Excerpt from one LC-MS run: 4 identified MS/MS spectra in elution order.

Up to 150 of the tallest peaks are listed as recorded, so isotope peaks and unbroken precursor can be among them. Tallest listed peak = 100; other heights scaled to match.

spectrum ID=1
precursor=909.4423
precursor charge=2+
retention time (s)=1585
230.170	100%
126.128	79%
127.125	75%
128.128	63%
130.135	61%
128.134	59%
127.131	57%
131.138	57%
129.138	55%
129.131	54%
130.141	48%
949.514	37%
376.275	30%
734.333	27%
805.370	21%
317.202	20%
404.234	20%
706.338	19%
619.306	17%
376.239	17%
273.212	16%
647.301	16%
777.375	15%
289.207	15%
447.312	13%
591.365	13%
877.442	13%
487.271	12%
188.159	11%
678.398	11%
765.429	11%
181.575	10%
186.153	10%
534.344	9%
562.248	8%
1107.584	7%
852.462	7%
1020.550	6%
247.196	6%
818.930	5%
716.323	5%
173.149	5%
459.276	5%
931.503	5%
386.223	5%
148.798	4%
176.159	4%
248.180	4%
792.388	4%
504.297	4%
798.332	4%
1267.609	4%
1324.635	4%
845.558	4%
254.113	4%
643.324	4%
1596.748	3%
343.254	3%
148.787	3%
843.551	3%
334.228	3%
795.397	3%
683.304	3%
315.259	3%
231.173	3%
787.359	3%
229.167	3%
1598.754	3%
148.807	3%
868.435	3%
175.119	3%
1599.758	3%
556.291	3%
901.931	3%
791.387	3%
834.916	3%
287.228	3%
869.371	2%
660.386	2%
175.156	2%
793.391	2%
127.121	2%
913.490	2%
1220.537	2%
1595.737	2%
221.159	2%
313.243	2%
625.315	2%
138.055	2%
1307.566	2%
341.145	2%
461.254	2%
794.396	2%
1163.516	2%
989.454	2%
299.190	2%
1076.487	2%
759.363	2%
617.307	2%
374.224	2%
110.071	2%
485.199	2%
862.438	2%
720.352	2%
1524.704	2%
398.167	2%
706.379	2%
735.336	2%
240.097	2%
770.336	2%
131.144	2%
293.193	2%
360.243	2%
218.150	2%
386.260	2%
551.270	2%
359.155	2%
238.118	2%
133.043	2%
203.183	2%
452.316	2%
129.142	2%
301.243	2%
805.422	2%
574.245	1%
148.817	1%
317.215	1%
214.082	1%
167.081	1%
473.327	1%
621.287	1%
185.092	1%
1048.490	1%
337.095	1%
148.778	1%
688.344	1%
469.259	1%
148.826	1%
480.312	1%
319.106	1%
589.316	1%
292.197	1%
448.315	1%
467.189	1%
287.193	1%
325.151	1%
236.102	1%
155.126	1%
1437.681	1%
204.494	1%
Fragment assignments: 376.275 y1, 447.312 y2, 534.344 y3, 591.365 y4, 678.398 y5, 765.429 y6, 852.462 y7, 949.514 y8, 1020.550 y9, 1107.584 y10, 1267.609 y11, 317.202 b1, 404.234 b2, 551.270 b3, 798.332 b5, 869.371 b6, 660.386 y5-H2O, 931.503 y8-H2O, 1437.681 y13-CH4SO, 386.223 b2-H2O, 487.271 b3-CH4SO, 647.301 b4-CH4SO, 734.333 b5-CH4SO, 805.370 b6-CH4SO, 989.454 b8-CH4SO, 1076.487 b9-CH4SO, 1163.516 b10-CH4SO, 1220.537 b11-CH4SO, 1307.566 b12-CH4SO, 289.207 a1, 376.239 a2, 770.336 a5, 877.442 prec-CH4SO^2, 319.106 internal C[Carbamidomethyl]SA, 359.155 internal PSSS, 133.043 imm. C(cam), 230.170 tag ion, 126.128 reporter, 127.121 reporter, 127.125 reporter, 127.131 reporter, 128.128 reporter, 128.134 reporter, 129.131 reporter, 129.138 reporter, 129.142 reporter, 130.135 reporter, 130.141 reporter, 131.138 reporter, 131.144 reporter, 231.173 tag ion+i, 448.315 y2+i, 735.336 b5-CH4SO+i
Plausible peptides: {"[TMT6plex]-SSM[Oxidation]C[Carbamidomethyl]SAPSSSGSAK[TMT6plex]": 0.99}
Elemental formula: C66[13C]8H126N18[15N]2O28S2; Mass error: -0.0 ppm; Protein's organism: Mus musculus; Precursor neutral mass: 1816.870 Da

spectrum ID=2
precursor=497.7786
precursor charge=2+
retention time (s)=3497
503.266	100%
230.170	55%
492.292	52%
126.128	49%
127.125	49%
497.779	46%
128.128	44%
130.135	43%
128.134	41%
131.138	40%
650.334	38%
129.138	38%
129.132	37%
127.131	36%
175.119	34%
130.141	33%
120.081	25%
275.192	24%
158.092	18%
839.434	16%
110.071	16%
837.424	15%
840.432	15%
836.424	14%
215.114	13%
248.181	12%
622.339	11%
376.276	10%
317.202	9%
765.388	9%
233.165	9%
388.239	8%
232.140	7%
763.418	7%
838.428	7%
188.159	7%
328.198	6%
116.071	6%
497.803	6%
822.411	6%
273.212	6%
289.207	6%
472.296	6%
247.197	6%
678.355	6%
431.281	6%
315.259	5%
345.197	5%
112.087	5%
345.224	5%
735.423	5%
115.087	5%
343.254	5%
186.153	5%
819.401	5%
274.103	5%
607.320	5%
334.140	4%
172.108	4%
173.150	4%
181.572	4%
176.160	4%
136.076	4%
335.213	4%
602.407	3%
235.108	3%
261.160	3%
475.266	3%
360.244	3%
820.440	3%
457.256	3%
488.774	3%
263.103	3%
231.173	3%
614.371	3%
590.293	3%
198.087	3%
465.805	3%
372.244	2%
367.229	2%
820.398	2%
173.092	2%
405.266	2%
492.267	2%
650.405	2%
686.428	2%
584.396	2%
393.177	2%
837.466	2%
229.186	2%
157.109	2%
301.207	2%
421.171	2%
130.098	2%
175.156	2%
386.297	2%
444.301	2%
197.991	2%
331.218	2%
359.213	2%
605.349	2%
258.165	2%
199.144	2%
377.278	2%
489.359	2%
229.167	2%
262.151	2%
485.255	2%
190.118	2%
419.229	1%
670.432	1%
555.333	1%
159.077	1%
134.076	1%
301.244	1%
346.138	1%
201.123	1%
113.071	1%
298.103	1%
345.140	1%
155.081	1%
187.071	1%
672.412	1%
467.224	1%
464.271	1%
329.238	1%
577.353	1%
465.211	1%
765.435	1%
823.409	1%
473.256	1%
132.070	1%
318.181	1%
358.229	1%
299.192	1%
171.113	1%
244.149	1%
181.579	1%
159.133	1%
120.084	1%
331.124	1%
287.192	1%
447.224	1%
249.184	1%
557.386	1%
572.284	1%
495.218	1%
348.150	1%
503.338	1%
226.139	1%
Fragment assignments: 175.119 y1, 232.140 y2, 345.224 y3, 492.292 y4, 607.320 y5, 678.355 y6, 317.202 b1, 388.239 b2, 503.266 b3, 650.334 b4, 763.418 b5, 820.440 b6, 157.109 y1-H2O, 158.092 y1-NH3, 215.114 y2-NH3, 328.198 y3-NH3, 590.293 y5-NH3, 485.255 b3-H2O, 289.207 a1, 360.244 a2, 475.266 a3, 622.339 a4, 735.423 a5, 488.774 prec-H2O^2, 497.779 prec^2, 159.077 internal AD-CO, 171.113 internal LG, 187.071 internal AD, 233.165 internal FL-CO, 235.108 internal DF-CO, 261.160 internal FL, 263.103 internal DF, 318.181 internal FLG, 334.140 internal ADF, 447.224 internal ADFL, 112.087 imm. R-NH3, 120.081 imm. F, 230.170 tag ion, 126.128 reporter, 127.125 reporter, 127.131 reporter, 128.128 reporter, 128.134 reporter, 129.132 reporter, 129.138 reporter, 130.135 reporter, 130.141 reporter, 131.138 reporter, 231.173 tag ion+i
Plausible peptides: {"[TMT6plex]-SADFLGR": 0.99}
Elemental formula: C41[13C]4H72N11[15N]O13; Mass error: -2.0 ppm; Protein's organism: Mus musculus; Precursor neutral mass: 993.543 Da

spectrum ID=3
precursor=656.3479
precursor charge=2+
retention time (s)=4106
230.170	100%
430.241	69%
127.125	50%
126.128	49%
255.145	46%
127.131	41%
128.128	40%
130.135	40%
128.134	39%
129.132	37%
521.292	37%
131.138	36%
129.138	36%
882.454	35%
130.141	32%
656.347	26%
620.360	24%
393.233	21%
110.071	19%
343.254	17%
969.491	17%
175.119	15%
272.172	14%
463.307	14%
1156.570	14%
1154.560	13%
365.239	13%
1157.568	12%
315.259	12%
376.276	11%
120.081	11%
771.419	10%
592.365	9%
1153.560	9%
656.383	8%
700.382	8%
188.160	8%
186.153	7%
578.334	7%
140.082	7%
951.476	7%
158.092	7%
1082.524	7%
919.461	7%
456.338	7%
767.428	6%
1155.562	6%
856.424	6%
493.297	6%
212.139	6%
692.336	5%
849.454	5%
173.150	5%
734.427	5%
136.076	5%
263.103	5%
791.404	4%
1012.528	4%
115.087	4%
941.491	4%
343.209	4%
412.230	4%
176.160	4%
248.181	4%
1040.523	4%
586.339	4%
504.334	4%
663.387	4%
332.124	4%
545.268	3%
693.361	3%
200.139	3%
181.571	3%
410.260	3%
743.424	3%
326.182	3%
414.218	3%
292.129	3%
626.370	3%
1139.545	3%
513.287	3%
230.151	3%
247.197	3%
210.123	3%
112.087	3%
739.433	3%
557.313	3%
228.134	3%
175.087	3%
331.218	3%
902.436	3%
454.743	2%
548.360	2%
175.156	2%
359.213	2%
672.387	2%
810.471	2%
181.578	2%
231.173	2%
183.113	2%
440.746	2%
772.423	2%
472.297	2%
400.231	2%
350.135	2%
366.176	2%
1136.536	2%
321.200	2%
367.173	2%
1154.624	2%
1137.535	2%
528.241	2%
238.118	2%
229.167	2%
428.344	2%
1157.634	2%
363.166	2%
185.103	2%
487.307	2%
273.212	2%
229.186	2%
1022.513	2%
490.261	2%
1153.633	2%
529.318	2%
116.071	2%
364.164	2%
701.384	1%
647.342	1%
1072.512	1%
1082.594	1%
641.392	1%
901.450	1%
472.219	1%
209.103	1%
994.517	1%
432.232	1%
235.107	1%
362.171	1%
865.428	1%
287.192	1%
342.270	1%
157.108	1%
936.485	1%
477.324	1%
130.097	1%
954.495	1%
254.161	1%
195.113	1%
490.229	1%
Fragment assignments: 175.119 y1, 272.172 y2, 343.209 y3, 430.241 y4, 545.268 y5, 692.336 y6, 791.404 y7, 919.461 y8, 393.233 b1, 521.292 b2, 620.360 b3, 767.428 b4, 882.454 b5, 969.491 b6, 1040.523 b7, 157.108 y1-H2O, 158.092 y1-NH3, 254.161 y2-H2O, 255.145 y2-NH3, 326.182 y3-NH3, 412.230 y4-H2O, 528.241 y5-NH3, 901.450 y8-H2O, 902.436 y8-NH3, 865.428 b5-NH3, 951.476 b6-H2O, 1022.513 b7-H2O, 365.239 a1, 493.297 a2, 592.365 a3, 739.433 a4, 941.491 a6, 1012.528 a7, 647.342 prec-H2O^2, 656.347 prec^2, 200.139 internal QV-CO, 228.134 internal QV, 235.107 internal FD-CO, 263.103 internal FD, 332.124 internal FDS-H2O, 350.135 internal FDS, 362.171 internal VFD, 490.229 internal QVFD, 112.087 imm. R-NH3, 120.081 imm. F, 136.076 imm. Y, 230.170 tag ion, 126.128 reporter, 127.125 reporter, 127.131 reporter, 128.128 reporter, 128.134 reporter, 129.132 reporter, 129.138 reporter, 130.135 reporter, 130.141 reporter, 131.138 reporter, 231.173 tag ion+i
Plausible peptides: {"[TMT6plex]-YQVFDSAPR": 0.99}
Elemental formula: C57[13C]4H91N14[15N]O17; Mass error: -0.7 ppm; Protein's organism: Mus musculus; Precursor neutral mass: 1310.681 Da
Probable co-eluting peptide: [TMT6plex]-IIYDDSK[TMT6plex], charge 2, m/z 656.38; its peaks: 376.276 y1, 456.338 b2, 463.307 y2, 578.334 y3, 693.361 y4, 734.427 b4, 849.454 b5, 856.424 y5, 936.485 b6

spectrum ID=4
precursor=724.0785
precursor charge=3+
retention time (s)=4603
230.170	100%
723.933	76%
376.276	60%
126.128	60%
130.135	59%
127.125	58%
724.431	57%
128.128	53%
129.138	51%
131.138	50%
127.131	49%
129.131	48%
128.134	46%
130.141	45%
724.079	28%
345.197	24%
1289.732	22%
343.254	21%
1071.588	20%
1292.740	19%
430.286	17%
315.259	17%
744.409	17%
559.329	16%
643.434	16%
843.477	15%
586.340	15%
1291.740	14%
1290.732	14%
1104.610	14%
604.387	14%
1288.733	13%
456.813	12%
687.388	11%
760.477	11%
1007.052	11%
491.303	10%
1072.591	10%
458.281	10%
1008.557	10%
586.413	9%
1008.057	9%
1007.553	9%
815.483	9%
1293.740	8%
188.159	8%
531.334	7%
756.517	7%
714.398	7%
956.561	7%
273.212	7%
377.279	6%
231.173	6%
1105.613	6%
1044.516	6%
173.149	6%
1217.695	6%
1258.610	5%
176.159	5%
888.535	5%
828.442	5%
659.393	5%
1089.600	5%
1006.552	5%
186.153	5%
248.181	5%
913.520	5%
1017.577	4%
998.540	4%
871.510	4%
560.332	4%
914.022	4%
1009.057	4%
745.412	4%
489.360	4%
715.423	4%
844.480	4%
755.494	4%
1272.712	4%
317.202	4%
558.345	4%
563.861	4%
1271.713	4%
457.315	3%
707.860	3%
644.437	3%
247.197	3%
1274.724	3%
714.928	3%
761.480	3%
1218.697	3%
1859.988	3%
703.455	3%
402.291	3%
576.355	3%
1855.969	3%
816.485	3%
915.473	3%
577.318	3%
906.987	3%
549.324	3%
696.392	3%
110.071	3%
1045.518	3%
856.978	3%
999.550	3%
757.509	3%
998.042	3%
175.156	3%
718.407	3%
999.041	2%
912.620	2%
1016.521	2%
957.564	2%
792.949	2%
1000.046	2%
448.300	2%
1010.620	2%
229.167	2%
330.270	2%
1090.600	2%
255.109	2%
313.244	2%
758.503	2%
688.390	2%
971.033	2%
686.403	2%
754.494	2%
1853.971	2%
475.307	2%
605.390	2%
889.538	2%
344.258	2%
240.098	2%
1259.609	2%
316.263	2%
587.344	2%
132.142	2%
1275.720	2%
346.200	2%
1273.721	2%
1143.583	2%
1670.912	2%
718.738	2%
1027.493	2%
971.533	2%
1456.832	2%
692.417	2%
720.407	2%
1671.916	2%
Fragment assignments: 376.276 y1, 489.360 y2, 586.413 y3, 643.434 y4, 756.517 y5, 912.620 y6, 456.813 y6^2, 563.861 y8^2, 1456.832 y11, 792.949 y12^2, 856.978 y13^2, 913.520 y14^2, 345.197 b1, 458.281 b2, 586.340 b3, 714.398 b4, 828.442 b5, 915.473 b6, 1044.516 b7, 1143.583 b8, 1258.610 b9, 707.860 b10^2, 448.300 y6-NH3^2, 1010.620 y7-NH3, 720.407 y11-NH3^2, 696.392 b4-H2O, 1027.493 b7-NH3, 317.202 a1, 430.286 a2, 558.345 a3, 686.403 a4, 1016.521 a7, 718.407 prec-NH3^3, 724.079 prec^3, 230.170 tag ion, 126.128 reporter, 127.125 reporter, 127.131 reporter, 128.128 reporter, 128.134 reporter, 129.131 reporter, 129.138 reporter, 130.135 reporter, 130.141 reporter, 131.138 reporter, 132.142 reporter+i, 231.173 tag ion+i, 346.200 b1+i, 377.279 y1+i, 457.315 y6^2+i, 587.344 b3+i, 644.437 y4+i, 718.738 prec-NH3^3+i, 914.022 y14^2+i, 1045.518 b7+i, 1259.609 b9+i
Plausible peptides: {"[TMT6plex]-DLQQNSEVDRLGPLK[TMT6plex]": 0.99}
Elemental formula: C88[13C]8H162N24[15N]2O30; Mass error: -1.0 ppm; Protein's organism: Mus musculus; Precursor neutral mass: 2169.214 Da
Probable co-eluting peptide: [TMT6plex]-LSEQGVLDK[TMT6plex], charge 2, m/z 723.93; its peaks: 491.303 y2, 559.329 b3, 604.387 y3, 687.388 b4, 703.455 y4, 744.409 b5, 760.477 y5, 843.477 b6, 888.535 y6, 956.561 b7, 1017.577 y7, 1071.588 b8, 1104.610 y8

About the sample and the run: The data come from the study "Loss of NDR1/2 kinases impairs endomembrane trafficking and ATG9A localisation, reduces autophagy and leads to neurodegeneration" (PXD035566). Taxonomy: Mus musculus. The study asks how loss of the kinases NDR1 and NDR2 in neurons affects brain proteostasis, endocytosis and autophagy. Hippocampi from five neuron-specific Ndr1/2 double knockout mice and five control littermates at postnatal day 20 were TMT 10-plex labelled and analysed for total proteome and phosphoproteome. Only two runs are deposited: one high-pH fraction of the total proteome acquired with two fragmentation methods. Sample conditions: strain: C57BL/6J background; material: hippocampus; time: postnatal day 20; extract: total proteome (phospho-enrichment flow-through), high-pH reversed-phase fraction; tmt mix: 5 control and 5 Ndr1/2 double knockout hippocampi; fraction: high-pH fraction 4. The peptides come from proteins digested with trypsin. Acquired on Orbitrap Eclipse with HCD.